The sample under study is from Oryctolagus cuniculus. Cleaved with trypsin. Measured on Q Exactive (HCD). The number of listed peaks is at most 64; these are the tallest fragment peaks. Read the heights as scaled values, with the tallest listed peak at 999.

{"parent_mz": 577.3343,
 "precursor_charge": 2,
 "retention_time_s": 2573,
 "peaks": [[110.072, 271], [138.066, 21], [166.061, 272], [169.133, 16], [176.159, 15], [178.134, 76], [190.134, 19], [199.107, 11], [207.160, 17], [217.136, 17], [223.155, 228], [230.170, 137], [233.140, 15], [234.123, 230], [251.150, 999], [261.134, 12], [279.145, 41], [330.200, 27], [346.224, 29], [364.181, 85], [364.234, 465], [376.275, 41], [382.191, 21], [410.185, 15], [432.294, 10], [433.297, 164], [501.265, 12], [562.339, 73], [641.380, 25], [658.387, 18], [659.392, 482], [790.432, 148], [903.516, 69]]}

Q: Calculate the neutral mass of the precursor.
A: Neutral mass = 2 × (m/z − 1.00728) = 1152.654 Da.

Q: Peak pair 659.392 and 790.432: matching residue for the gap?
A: With a residue mass of 131.040, methionine (M) matches the gap of 131.040.

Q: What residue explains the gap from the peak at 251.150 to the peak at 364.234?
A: A difference of 113.084 is observed; it matches leucine or isoleucine (L/I), residue mass 113.084.

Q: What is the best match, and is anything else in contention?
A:
1. LHLMPEGK(tmt), probability 0.99

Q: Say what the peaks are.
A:
y1: 376.275
y2: 433.297
y3: 562.339
y4: 659.392
y4²⁺: 330.200
y5: 790.432
y6: 903.516
b2: 251.150
b3: 364.234
y4-H2O: 641.380
b2-H2O: 233.140
b3-H2O: 346.224
a2: 223.155
HLM internal: 382.191
Imm-H: 110.072
whole tag: 230.170